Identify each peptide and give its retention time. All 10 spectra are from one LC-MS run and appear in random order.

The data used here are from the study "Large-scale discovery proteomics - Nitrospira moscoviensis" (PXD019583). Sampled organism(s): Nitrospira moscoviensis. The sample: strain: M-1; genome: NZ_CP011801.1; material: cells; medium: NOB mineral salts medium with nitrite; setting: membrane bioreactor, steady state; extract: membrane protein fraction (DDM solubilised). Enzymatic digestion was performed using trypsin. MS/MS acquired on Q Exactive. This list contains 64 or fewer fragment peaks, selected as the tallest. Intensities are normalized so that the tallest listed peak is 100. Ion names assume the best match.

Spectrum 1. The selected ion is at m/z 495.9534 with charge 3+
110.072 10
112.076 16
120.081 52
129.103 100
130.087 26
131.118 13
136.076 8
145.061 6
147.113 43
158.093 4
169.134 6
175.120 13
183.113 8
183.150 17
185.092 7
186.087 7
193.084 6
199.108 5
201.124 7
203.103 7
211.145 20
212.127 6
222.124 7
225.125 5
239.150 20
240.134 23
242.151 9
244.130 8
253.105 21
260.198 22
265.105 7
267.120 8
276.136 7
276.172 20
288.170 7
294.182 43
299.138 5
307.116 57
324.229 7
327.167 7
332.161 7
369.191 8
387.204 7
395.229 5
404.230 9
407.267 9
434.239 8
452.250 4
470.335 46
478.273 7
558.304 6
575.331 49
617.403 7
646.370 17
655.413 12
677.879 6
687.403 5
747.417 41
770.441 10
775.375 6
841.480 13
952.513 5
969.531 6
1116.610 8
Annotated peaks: y1 at 147.11, y2 at 260.20, y4 at 470.34, y6 at 655.41, y7 at 770.44, y8 at 841.48, y9 at 969.53, y10 at 1116.61, b2 at 242.15, y1-18 at 129.10, y1-17 at 130.09, y9-17 at 952.51, y12-18^2 at 677.88, b2-17 at 225.13, internal-PLL at 324.23, internal-QKF at 404.23, immonium F at 120.08
Peptide: IQKFQADGQPLLK (0.99)
Likely co-fragmented peptide: SGVTAPVGFR (2+, m/z 495.77): b2 at 145.06, y1 at 175.12, b3 at 244.13, y5 at 575.33, y6 at 646.37, y7 at 747.42
Recorded at 17.2 min

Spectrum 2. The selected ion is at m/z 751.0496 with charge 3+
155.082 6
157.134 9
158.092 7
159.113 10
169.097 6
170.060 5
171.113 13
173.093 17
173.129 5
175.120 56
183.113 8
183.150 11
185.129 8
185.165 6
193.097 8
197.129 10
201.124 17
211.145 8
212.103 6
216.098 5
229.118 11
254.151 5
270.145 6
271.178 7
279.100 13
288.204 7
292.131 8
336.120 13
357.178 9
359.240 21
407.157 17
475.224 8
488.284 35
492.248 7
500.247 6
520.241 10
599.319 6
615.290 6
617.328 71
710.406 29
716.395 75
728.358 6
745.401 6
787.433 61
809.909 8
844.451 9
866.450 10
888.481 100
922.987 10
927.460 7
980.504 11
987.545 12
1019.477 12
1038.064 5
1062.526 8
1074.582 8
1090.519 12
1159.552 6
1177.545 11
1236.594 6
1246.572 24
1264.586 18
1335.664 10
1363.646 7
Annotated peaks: y1 at 175.12, y2 at 288.20, y3 at 359.24, y4 at 488.28, y5 at 617.33, y6 at 716.40, y7 at 787.43, y8 at 888.48, y9 at 987.55, y10 at 1074.58, y15^2 at 809.91, y16^2 at 866.45, y17^2 at 922.99, y18^2 at 980.50, b3 at 292.13, b4 at 407.16, b5 at 520.24, b9 at 1019.48, b10 at 1090.52, b11 at 1177.55, b12 at 1264.59, b13 at 1363.65, y1-17 at 158.09, y2-17 at 271.18, y5-18 at 599.32, b12-18 at 1246.57, a5 at 492.25, a10 at 1062.53, a12 at 1236.59, a13 at 1335.66, internal-TA-18 at 155.08, internal-AI-28 at 157.13, internal-AV at 171.11, internal-TA at 173.09, internal-VT-28 at 173.13, internal-VT-18 at 183.11, internal-AI at 185.13, internal-VT at 201.12, internal-DL at 229.12, internal-YD at 279.10, internal-GYD at 336.12, internal-LDRD at 500.25
Peptide: AGYDLLDRDASSVTAVEEAIR (0.99)
Recorded at 33.9 min

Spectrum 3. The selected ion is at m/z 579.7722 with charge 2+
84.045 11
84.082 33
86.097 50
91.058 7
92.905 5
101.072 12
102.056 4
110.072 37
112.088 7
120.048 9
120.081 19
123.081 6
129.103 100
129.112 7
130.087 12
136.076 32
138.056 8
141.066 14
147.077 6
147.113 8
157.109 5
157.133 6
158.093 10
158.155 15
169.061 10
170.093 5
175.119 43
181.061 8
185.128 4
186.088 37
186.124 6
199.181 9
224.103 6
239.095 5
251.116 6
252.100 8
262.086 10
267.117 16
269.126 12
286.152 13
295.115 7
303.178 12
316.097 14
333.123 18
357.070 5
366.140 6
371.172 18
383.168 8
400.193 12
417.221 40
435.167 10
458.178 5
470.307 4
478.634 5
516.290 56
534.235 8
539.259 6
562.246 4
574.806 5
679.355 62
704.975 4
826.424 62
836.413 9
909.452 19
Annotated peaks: y1 at 175.12, y2 at 303.18, y3 at 417.22, y4 at 516.29, y5 at 679.36, y6 at 826.42, b2 at 186.09, b3 at 333.12, y1-18 at 157.11, y2-17 at 286.15, y3-17 at 400.19, b2-17 at 169.06, b3-64 at 269.13, b3-17 at 316.10, a2 at 158.09, internal-NM(ox) at 262.09, internal-M(ox)FY at 458.18, immonium Q-17 at 84.05, immonium Q at 101.07, immonium R-17 at 112.09, immonium F at 120.08, immonium R at 129.11, immonium Y at 136.08
Peptide: ANM(ox)FYVNQR (0.99)
Recorded at 14.0 min

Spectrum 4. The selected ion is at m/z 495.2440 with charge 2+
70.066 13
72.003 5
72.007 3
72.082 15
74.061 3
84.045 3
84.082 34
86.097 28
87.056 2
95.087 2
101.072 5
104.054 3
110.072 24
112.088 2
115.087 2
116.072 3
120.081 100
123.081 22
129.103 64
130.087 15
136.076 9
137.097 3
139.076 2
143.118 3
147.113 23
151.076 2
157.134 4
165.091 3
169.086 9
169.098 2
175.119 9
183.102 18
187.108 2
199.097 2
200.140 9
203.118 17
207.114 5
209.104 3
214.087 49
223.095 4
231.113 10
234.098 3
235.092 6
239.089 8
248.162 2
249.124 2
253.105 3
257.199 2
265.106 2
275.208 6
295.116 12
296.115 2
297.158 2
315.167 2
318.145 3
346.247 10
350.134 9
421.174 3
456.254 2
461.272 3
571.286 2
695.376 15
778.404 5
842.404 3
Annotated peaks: y1 at 147.11, y2 at 275.21, y3 at 346.25, y4 at 461.27, y6 at 695.38, y7 at 842.40, b2 at 295.12, y1-18 at 129.10, y1-17 at 130.09, y2-18 at 257.20, b2-64 at 231.11, b3-64 at 318.15, internal-DAK at 315.17, internal-SFD at 350.13, internal-SFDA at 421.17, immonium K-17 at 84.08, immonium M at 104.05, immonium F at 120.08
Peptide: FM(ox)SFDAKK (0.99)
Recorded at 9.7 min

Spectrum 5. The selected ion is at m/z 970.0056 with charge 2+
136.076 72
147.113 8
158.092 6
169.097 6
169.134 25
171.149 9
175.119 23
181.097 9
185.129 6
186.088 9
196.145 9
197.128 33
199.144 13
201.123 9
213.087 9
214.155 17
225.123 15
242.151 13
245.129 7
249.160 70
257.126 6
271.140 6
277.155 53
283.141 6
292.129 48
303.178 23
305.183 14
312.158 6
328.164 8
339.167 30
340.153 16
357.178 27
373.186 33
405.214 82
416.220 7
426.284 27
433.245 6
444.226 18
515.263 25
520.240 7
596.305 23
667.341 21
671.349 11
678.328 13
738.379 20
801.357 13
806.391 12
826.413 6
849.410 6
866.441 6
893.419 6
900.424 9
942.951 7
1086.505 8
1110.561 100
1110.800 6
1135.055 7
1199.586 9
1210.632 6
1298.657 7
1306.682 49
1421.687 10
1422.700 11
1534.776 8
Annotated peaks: y1 at 147.11, y3 at 305.18, y4 at 433.25, y5 at 596.31, y6 at 667.34, y7 at 738.38, y8 at 866.44, y10 at 1110.56, y12 at 1306.68, b2 at 277.16, b3 at 405.21, y2-17 at 201.12, y8-17 at 849.41, a2 at 249.16, internal-PV-28 at 169.13, internal-PV at 197.13, internal-DP at 213.09, internal-QI-28 at 214.16, internal-QI at 242.15, internal-PF at 245.13, internal-QAA at 271.14, internal-YQ at 292.13, internal-DPV at 312.16, internal-QID at 357.18, internal-PFQ at 373.19, internal-PFQA at 444.23, internal-PFQAA at 515.26, internal-YQID at 520.24, internal-PFQAAY at 678.33, immonium Y at 136.08
Peptide: LYQIDPVPFQAAYQSAK (0.99)
Recorded at 31.2 min

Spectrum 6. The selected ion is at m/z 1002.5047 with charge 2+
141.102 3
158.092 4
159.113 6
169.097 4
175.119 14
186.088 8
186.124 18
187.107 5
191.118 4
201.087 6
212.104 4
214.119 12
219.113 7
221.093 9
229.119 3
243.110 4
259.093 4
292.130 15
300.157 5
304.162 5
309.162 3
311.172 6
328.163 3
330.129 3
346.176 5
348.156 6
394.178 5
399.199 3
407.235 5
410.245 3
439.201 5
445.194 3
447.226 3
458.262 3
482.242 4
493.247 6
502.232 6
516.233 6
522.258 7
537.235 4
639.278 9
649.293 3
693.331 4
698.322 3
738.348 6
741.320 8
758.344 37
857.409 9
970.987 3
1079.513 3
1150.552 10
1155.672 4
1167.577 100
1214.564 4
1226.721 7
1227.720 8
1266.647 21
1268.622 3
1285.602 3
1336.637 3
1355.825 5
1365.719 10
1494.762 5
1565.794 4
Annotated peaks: y1 at 175.12, y2 at 304.16, y6 at 758.34, y7 at 857.41, y10 at 1167.58, y11 at 1266.65, y12 at 1365.72, y13 at 1494.76, y14 at 1565.79, b2 at 221.09, b3 at 292.13, b4 at 439.20, b6 at 639.28, b7 at 738.35, y1-17 at 158.09, y6-17 at 741.32, y10-17 at 1150.55, internal-NV-28 at 186.12, internal-AF-28 at 191.12, internal-AE at 201.09, internal-PN at 212.10, internal-NV at 214.12, internal-AF at 219.11, internal-EV at 229.12, internal-EE at 259.09, internal-AEV at 300.16, internal-VPN at 311.17, internal-FAE at 348.16, internal-FAEV at 447.23
Peptide: GYAFAEVVPNVVPNNEER (0.90)
Recorded at 30.8 min

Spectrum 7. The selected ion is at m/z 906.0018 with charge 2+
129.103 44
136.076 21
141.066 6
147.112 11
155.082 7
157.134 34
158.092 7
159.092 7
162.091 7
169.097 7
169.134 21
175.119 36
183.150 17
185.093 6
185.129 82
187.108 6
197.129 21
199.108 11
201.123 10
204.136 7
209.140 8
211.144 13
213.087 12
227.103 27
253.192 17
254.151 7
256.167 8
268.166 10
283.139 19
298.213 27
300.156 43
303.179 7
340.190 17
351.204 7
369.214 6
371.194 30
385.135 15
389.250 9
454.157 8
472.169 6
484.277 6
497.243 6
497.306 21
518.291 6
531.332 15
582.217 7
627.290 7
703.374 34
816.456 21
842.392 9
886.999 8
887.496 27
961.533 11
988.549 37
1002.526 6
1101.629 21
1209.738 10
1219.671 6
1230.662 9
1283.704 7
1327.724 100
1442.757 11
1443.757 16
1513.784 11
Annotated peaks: y1 at 175.12, y3 at 389.25, y4 at 518.29, y6 at 703.37, y7 at 816.46, y8 at 887.50, y9 at 988.55, y10 at 1101.63, y11 at 1230.66, y12 at 1327.72, y13 at 1442.76, y14 at 1513.78, b2 at 185.13, b3 at 298.21, b5 at 484.28, y1-17 at 158.09, a2 at 157.13, internal-DP-28 at 185.09, internal-PE-28 at 199.11, internal-DP at 213.09, internal-PE at 227.10, internal-AIA at 256.17, internal-IAD at 300.16, internal-PEL at 340.19, internal-AIAD at 371.19, y13+i at 1443.76
Peptide: IAIADPELTALGQETIR (0.99)
Recorded at 32.1 min

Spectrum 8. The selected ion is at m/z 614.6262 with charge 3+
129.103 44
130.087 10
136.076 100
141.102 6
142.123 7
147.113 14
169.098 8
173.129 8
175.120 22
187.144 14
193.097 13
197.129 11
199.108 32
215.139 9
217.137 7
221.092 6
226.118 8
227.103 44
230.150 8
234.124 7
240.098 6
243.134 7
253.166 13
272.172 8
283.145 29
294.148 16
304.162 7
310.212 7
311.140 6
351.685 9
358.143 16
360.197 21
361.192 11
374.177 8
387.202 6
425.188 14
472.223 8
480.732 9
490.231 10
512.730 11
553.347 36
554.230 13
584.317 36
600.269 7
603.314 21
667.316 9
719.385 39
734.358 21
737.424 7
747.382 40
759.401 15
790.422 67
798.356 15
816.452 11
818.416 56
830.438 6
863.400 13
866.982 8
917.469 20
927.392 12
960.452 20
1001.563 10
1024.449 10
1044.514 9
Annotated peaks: y1 at 147.11, y2 at 294.15, y3 at 425.19, y4 at 554.23, y5 at 667.32, y6 at 798.36, y7 at 927.39, y8 at 1024.45, y8^2 at 512.73, b5 at 584.32, b6 at 747.38, b7 at 818.42, b9 at 1044.51, y1-18 at 129.10, y1-17 at 130.09, y2-64 at 230.15, y3-64 at 361.19, y4-64 at 490.23, y5-64 at 603.31, y6-64 at 734.36, y7-64 at 863.40, y8-64 at 960.45, y8-64^2 at 480.73, b2-17 at 253.17, a6 at 719.39, a7 at 790.42, internal-PEM at 358.14, internal-EMI at 374.18, internal-PEMIE at 600.27, immonium Y at 136.08
Peptide: LREQGYAPEMIEMM(ox)K (0.95)
Recorded at 21.4 min

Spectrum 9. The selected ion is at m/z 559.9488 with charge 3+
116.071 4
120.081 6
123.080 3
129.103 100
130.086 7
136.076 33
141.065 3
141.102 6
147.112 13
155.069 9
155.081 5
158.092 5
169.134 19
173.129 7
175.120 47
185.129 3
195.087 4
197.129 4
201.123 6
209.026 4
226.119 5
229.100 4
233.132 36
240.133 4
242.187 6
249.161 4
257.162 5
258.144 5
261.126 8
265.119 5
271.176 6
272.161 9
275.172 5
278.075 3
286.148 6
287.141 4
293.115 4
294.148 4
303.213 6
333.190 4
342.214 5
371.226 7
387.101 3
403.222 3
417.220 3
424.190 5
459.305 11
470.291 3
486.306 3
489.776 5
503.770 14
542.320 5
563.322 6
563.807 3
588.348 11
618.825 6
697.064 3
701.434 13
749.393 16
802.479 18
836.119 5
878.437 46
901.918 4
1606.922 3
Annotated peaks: y1 at 175.12, y2 at 303.21, y4 at 459.31, y5 at 588.35, y6 at 701.43, y7 at 802.48, b2 at 261.13, b3 at 424.19, y1-17 at 158.09, y6-18^2 at 342.21, y9-18^2 at 489.78, y11-18^2 at 618.83, b2-64 at 197.13, a2 at 233.13, immonium Y at 136.08
Peptide: M(ox)LYEEGHTLEGVKR (0.99)
Recorded at 14.1 min

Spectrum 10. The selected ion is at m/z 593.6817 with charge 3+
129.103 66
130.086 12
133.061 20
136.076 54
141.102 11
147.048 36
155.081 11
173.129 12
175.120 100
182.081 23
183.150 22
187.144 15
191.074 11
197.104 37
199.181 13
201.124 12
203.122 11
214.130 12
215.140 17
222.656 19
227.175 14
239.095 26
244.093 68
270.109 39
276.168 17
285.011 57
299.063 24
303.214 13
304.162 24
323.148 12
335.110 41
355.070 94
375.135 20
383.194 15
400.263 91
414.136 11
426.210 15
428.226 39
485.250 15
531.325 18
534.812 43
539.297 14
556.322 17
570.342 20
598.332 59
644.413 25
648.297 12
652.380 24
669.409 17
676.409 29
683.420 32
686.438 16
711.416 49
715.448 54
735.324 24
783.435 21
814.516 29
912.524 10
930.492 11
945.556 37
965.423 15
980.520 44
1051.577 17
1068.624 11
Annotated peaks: y1 at 175.12, y3^2 at 222.66, y5 at 686.44, y6^2 at 400.26, y9 at 1068.62, y9^2 at 534.81, y12^2 at 676.41, b2 at 214.13, b4 at 428.23, b5 at 485.25, b6 at 598.33, b7 at 711.42, b10 at 980.52, y4-17 at 556.32, y5-17 at 669.41, b2-17 at 197.10, a6 at 570.34, a7 at 683.42, internal-PGD at 270.11, internal-LPGD at 383.19
Peptide: GRVDGLLPGDLLELRR (0.99)
Recorded at 28.7 min